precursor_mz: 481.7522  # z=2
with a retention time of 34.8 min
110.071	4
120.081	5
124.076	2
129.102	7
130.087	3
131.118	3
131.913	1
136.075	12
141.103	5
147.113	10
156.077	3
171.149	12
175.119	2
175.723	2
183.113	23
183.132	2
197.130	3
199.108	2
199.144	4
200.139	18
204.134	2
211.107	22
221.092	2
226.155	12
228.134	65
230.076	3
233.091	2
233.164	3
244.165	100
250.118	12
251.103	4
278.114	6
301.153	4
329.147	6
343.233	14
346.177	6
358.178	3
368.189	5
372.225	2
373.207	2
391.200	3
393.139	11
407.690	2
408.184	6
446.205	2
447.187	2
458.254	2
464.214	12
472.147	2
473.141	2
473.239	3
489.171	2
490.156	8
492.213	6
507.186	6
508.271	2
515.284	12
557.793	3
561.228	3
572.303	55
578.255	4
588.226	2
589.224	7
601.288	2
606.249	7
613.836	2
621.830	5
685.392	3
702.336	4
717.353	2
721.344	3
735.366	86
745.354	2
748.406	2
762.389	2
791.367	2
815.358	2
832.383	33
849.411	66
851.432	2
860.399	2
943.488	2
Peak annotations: {"129.102": "y1-H2O", "130.087": "y1-NH3", "136.075": "Y immonium", "147.113": "y1", "197.130": "int(VP)", "200.139": "a2", "211.107": "b2-NH3", "221.092": "int(YG)", "226.155": "y2-H2O", "228.134": "b2", "230.076": "int(GGD)", "244.165": "y2", "250.118": "int(NY-CO)", "278.114": "int(NY)", "329.147": "int(GGDV)", "343.233": "y3", "368.189": "y7++", "391.200": "b3", "393.139": "int(YGGD)", "473.239": "prec-NH3++", "515.284": "y5", "572.303": "y6", "717.353": "y7-H2O", "735.366": "y7", "832.383": "y8-NH3", "849.411": "y8"}
Candidate: INYGGDVPK (prob. 99%)
Elemental formula: C43H67N11O14; Monoisotopic mass: 961.4869 Da; Precursor error: +3.1 ppm; Cleavages seen: 7 of 8; Residues whose order the peaks leave open: G5-D6

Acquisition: Species: Rattus norvegicus. The sample: strain: BXH6 recombinant inbred; material: liver; genotype: Tuft1 nonsense mutant. The digestion used trypsin. Instrument = Orbitrap Exploris 480; fragmentation = HCD.